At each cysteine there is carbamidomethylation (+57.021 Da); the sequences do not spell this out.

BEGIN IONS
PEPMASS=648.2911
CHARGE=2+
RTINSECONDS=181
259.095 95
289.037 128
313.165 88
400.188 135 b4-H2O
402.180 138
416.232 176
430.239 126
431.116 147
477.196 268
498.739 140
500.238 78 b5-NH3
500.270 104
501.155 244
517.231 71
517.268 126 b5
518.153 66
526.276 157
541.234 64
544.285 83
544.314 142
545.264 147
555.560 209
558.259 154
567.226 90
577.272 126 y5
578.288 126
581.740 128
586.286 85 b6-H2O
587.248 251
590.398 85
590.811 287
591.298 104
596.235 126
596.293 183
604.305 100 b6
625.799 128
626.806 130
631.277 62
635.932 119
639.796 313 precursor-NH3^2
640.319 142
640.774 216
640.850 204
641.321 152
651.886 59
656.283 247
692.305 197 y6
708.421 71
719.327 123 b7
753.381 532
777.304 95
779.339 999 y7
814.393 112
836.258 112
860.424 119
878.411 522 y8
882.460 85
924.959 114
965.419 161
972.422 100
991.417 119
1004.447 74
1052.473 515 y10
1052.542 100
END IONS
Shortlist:
1. DKSSVSN[Deamidated]NSSNR (98%)
Formula: C48H82N18O24
Calculated monoisotopic mass: 1294.5749 Da
Precursor mass error: -5.6 ppm
Intensity explained: 31%
Bond coverage: 5 of 11
Residues whose order the peaks leave open: D1-K2, N8-R12

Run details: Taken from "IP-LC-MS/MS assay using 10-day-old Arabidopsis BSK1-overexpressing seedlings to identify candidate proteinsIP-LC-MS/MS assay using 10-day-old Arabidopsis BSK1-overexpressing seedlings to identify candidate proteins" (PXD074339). Taxon: Arabidopsis thaliana. Sample conditions: material: seedlings; time: 10 days; extract: anti-GFP immunoprecipitation. The digest was prepared with trypsin. The spectra come from timsTOF Pro, and fragmentation was by CID.